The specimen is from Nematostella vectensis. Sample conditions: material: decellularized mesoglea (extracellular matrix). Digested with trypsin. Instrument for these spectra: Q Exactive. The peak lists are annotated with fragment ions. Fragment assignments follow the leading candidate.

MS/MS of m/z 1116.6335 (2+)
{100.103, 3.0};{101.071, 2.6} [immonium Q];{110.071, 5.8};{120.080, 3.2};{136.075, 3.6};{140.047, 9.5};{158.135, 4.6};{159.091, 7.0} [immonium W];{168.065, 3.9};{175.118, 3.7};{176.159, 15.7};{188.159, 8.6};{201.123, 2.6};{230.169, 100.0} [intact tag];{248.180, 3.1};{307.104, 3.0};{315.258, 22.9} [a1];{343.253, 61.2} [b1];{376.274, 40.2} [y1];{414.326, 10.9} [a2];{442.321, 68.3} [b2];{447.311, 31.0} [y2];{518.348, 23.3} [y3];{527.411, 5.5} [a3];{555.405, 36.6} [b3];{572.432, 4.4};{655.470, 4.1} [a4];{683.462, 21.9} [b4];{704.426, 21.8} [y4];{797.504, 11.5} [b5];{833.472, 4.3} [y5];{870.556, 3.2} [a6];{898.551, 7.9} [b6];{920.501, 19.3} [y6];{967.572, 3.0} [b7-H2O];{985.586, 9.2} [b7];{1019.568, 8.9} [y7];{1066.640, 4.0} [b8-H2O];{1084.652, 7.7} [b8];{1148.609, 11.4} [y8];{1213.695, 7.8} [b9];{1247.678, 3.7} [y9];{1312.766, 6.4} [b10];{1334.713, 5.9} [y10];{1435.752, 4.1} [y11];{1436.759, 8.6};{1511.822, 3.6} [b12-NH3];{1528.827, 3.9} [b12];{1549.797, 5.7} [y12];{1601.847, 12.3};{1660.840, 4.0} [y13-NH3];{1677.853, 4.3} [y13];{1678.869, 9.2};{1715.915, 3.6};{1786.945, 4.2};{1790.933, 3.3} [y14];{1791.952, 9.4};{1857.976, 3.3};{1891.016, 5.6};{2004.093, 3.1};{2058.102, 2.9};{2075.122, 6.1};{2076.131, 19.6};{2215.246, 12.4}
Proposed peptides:
  (+229.16)-LVIQNTSVEVSEWAAK(+229.16): 0.99
Mods: a TMT 6/10/11-plex tag on the N-terminus and a TMT 6/10/11-plex tag on K16
Chemical formula: C95[13C]8H168N22[15N]2O30
Error: -1.9 ppm
Intensity explained: 77%
Bond coverage: 15 of 15
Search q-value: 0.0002
Protein's organism: Nematostella vectensis
Residues whose order the peaks leave open: none